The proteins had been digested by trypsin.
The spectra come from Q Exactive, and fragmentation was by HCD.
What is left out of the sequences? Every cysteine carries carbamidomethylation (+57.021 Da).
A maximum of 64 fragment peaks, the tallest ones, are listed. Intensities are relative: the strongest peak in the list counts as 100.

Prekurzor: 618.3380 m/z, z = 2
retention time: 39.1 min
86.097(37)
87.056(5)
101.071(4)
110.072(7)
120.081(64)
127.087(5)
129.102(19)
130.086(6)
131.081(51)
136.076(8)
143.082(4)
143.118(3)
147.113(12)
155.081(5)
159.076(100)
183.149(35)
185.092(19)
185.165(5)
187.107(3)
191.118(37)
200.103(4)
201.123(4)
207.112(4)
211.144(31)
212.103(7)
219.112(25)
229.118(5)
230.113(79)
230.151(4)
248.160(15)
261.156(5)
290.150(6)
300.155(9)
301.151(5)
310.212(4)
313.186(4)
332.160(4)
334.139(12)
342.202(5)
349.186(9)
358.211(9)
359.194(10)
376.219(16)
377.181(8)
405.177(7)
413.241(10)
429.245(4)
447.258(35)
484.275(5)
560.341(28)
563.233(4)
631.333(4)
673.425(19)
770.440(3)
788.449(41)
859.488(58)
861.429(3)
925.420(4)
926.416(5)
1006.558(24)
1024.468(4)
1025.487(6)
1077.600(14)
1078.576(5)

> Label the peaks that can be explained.
159.076 [b2], 230.113 [b3], 120.081 [imm(F)], 859.488 [y8], 131.081 [a2], 788.449 [y7], 191.118 [internal AF-CO], 86.097 [imm(L/I)], 447.258 [y4], 560.341 [y5], 219.112 [internal AF], 1006.558 [y9], 673.425 [y6], 129.102 [y1-H2O], 376.219 [y3], 248.160 [y2], 1077.600 [y10], 334.139 [internal FAD], 147.113 [y1], 359.194 [y3-NH3], 413.241 [internal ADIL], 300.155 [internal ADI], 349.186 [a4], 358.211 [y3-H2O], 377.181 [b4], 212.103 [b3-H2O], 405.177 [internal AFAD], 130.086 [y1-NH3], 290.150 [internal AAF], 301.151 [internal AQT], 342.202 [internal DIL], 229.118 [internal DI], 313.186 [internal LAQ], 200.103 [internal AQ], 230.151 [y2-H2O], 201.123 [internal DI-CO], 429.245 [y4-H2O], 101.071 [imm(Q)], 143.082 [internal AA], 770.440 [y7-H2O]

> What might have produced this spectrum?
SAAFADILAQTK
Assignment confidence: 99%

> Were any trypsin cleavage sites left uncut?
Zero missed sites.